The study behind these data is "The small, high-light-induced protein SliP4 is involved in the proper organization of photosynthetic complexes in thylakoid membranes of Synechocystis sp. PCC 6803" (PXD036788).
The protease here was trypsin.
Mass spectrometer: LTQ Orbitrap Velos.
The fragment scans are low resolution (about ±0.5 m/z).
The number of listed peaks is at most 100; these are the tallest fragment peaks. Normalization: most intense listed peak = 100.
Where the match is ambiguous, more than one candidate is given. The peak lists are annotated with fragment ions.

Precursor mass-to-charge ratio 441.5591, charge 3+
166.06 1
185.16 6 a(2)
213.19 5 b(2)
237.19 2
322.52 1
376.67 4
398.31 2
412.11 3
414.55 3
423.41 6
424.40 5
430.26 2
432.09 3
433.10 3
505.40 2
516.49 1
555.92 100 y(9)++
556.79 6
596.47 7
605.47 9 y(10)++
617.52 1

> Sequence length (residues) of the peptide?
Length: 11 residues.

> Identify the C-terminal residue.
Arginine, written R.

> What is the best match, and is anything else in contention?
IVTEETKAEM(ox)R
Chance of being right: 0.99
Other possibilities: n/a

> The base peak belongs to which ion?
The peak at m/z 555.92 belongs to y(9)++, i.e. the last 9 residues (TEETKAEMR), charge 2+.